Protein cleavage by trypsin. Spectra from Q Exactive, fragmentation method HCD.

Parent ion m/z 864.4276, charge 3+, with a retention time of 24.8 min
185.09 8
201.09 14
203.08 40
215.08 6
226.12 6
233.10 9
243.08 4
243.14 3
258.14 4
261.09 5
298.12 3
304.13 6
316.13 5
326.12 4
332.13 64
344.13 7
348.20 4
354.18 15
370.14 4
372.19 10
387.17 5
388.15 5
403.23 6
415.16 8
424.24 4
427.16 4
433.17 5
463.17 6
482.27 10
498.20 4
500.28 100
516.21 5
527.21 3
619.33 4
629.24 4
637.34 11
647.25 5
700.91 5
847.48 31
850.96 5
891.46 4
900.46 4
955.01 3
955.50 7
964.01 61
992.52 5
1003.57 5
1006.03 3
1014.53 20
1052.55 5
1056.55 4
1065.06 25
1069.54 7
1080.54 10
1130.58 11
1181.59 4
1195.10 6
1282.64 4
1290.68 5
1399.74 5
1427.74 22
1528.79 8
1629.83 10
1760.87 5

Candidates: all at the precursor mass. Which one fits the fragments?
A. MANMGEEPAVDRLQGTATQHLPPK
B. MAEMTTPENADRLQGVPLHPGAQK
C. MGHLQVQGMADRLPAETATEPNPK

B. Matched b and y ions per candidate: 2 for A, 16 for B and 0 for C.

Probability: 99%
Fragment annotation: internal AE (201.09); b2+ (203.08); internal MT-H2O (215.08); internal PGA (226.12); internal MT (233.10); internal EM-H2O (243.08); y2-NH3+ (258.14); internal EM (261.09); a3+ (304.13); b3+ (332.13); internal PLH (348.20); internal PGAQ (354.18); y4+ (403.23); y8++ (424.24); internal AEMT (433.17); b4+ (463.17); y5+ (500.28); internal PENAD (527.21); y6+ (637.34); b6-H2O+ (647.25); y13++ (700.91); y8+ (847.48); y16++ (850.96); y18-H2O++ (955.01); y18-NH3++ (955.50); y18++ (964.01); y10+ (1003.57); y19-NH3++ (1006.03); y19++ (1014.53); y20-NH3++ (1056.55); y20++ (1065.06); y21++ (1130.58); y22++ (1195.10)